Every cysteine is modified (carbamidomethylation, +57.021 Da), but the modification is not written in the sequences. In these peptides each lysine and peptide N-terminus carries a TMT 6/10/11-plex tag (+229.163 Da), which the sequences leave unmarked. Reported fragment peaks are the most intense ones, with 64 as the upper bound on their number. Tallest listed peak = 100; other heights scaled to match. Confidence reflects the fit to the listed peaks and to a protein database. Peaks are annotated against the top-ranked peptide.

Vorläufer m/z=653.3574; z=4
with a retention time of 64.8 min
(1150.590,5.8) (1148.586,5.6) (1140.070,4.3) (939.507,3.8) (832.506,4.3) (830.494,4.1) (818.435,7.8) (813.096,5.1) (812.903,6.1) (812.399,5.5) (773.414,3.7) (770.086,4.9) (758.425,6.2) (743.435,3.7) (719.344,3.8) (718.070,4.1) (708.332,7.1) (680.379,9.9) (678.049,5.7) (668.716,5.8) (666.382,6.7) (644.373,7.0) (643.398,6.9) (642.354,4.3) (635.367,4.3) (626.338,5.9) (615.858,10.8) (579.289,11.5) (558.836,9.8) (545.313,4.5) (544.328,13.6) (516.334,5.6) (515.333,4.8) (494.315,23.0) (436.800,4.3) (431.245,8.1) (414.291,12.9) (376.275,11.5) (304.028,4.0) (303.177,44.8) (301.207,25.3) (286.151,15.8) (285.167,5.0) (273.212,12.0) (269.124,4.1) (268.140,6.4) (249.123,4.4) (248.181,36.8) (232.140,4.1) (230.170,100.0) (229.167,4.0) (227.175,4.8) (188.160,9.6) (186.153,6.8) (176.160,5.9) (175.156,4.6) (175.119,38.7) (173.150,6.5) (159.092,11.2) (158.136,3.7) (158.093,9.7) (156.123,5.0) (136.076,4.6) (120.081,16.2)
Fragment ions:
- 175.119: y1 +R
- 303.177: y2 +Q
- 579.289: y4 +FE
- 708.332: y5 +E
- 626.338: y7++ +WK
- 812.399: y10++ +ENE
- 301.207: b1 +A
- 414.291: b2 +I
- 515.333: b3 +T
- 436.800: b4++ +K
- 494.315: b5++ +D
- 558.836: b6++ +E
- 615.858: b7++ +N
- 680.379: b8++ +E
- 773.414: b9++ +W
- 678.049: b11+++ +KE
- 770.086: b13+++ +FE
- 158.093: y1-NH3
- 285.167: y2-H2O
- 286.151: y2-NH3
- 273.212: a1
- 120.081: imm F
- 159.092: imm W
- 230.170: intact tag
- 812.903: y10++ iso1
Top candidate: AITKDENEWKEFEQR (confidence 99%)
Molecular formula: C108[13C]12H187N26[15N]3O35
Monoisotopic mass: 2609.4058 Da
Share of listed intensity explained: 62%
Backbone bonds with an ion: 13 of 14
Protein: Protein CDV3 (Cdv3, Q4VAA2)
Organism: Mus musculus
Observed mass: 2609.400 Da
Residues whose order the peaks leave open: F12-E13

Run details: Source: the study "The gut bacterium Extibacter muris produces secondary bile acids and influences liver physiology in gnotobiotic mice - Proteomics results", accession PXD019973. Organism: Mus musculus. Protease: trypsin. Instrument: Q Exactive HF.